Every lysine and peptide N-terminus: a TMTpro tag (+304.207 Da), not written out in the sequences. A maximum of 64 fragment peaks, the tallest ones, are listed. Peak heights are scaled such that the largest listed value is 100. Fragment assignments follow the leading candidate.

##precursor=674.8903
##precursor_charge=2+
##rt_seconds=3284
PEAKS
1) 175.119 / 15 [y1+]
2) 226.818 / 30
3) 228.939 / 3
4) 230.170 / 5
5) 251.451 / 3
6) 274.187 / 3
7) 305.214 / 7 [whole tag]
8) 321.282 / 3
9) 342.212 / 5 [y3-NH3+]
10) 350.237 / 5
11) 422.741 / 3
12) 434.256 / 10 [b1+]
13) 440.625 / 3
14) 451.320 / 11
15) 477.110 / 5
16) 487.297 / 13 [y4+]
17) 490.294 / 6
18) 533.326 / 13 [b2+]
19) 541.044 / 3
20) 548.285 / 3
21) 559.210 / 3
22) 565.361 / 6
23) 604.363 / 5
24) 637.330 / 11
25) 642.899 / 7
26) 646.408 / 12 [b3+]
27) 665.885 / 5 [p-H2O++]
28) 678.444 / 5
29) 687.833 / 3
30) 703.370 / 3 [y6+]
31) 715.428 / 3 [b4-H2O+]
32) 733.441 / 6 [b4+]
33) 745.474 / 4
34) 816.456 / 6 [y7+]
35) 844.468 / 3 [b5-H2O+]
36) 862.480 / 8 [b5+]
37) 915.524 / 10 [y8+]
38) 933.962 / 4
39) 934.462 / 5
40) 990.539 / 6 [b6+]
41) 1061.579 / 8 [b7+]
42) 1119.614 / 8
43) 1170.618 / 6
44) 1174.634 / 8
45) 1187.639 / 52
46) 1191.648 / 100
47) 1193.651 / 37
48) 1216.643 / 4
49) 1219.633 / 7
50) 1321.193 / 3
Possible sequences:
* EVLSEQALR, 0.99
Monoisotopic mass: 1347.7683 Da
Matched intensity: 27%
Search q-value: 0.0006
Protein match: YheU family protein (yheU, Q6MH19)
Position in protein: 17-25

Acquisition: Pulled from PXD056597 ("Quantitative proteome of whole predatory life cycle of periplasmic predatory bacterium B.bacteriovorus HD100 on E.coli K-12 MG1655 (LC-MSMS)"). The material is from Bdellovibrio bacteriovorus HD100. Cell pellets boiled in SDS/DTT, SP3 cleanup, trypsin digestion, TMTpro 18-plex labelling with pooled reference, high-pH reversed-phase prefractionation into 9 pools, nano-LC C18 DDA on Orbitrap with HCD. Experimental condition: strain: HD100 and K-12 MG1655; material: cell pellet; genotype: wild type; medium: Ca/HEPES buffer. The digest was prepared with trypsin. Source instrument: Orbitrap Fusion Lumos.